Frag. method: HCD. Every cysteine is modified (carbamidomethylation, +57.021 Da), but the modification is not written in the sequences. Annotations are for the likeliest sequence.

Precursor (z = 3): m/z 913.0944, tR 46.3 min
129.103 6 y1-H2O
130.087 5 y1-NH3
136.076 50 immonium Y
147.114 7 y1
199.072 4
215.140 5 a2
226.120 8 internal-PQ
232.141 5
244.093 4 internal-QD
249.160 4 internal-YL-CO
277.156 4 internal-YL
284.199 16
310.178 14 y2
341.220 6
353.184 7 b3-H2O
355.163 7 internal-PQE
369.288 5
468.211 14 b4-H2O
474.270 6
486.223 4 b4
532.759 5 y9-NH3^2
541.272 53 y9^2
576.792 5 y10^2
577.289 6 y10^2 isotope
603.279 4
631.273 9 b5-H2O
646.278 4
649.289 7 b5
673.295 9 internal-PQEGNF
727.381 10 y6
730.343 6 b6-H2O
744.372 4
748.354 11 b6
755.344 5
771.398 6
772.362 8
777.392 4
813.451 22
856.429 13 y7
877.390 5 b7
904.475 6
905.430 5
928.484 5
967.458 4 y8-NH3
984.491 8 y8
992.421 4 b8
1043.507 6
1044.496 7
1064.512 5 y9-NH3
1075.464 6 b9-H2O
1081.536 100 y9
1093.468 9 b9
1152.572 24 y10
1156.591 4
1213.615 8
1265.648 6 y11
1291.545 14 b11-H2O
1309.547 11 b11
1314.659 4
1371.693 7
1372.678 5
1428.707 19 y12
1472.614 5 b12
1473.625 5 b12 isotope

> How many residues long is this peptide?
23 residues long.

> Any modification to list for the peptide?
No, none.

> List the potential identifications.
- ELQDYVEDTSEYLAPQEGNFVYK	99%